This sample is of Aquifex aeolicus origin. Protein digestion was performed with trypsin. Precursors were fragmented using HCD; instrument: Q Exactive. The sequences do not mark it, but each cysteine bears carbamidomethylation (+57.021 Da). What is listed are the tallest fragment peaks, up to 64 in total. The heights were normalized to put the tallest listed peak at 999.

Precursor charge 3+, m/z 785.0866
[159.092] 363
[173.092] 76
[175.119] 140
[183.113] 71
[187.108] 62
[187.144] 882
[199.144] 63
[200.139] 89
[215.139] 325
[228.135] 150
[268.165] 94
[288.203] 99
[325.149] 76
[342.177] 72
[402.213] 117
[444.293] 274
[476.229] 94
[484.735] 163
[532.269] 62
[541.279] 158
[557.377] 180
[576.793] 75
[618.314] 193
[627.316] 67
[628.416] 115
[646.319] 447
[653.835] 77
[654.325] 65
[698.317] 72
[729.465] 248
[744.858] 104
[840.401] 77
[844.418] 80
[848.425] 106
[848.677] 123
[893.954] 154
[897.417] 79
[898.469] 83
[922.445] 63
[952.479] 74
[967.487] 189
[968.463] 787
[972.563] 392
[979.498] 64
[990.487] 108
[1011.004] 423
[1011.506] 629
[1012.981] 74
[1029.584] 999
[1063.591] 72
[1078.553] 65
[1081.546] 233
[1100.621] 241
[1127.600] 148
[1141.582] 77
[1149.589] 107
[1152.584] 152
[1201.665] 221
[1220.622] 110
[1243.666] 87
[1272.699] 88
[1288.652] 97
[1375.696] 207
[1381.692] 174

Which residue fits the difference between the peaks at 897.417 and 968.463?
The interval measures 71.046 and matches alanine (A), residue mass 71.037.

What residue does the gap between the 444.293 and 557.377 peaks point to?
Spacing 113.084 -> leucine or isoleucine (L/I), residue mass 113.084.

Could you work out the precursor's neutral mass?
With 1.00728 as the proton mass, (m/z − 1.00728) × 3 = 2352.238 Da.

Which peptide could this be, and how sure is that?
- ILTHCNTGALATAGWGTALGVIR (0.99)

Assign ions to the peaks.
1029.584,y10
187.144,internal LT-CO
968.463,b9
972.563,y9
159.092,immonium W
215.139,internal LT
444.293,y4
729.465,y7
1100.621,y11
1081.546,b10
1201.665,y12
618.314,b12-H2O++
557.377,y5
1381.692,b14
484.735,b9++
541.279,b10++
1152.584,b11
175.119,y1
628.416,y6
288.203,y2
1272.699,y13
897.417,b8
653.835,b13-H2O++
840.401,b7
173.092,internal AT
576.793,b11++
627.316,b12++
654.325,b13-NH3++
532.269,b10-H2O++

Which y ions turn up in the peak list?
y1, y2, y4, y5, y6, y7, y9, y10, y11, y12 and y13.

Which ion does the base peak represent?
The peak at m/z 1029.584 belongs to y10, i.e. the last 10 residues (GWGTALGVIR), charge 1+.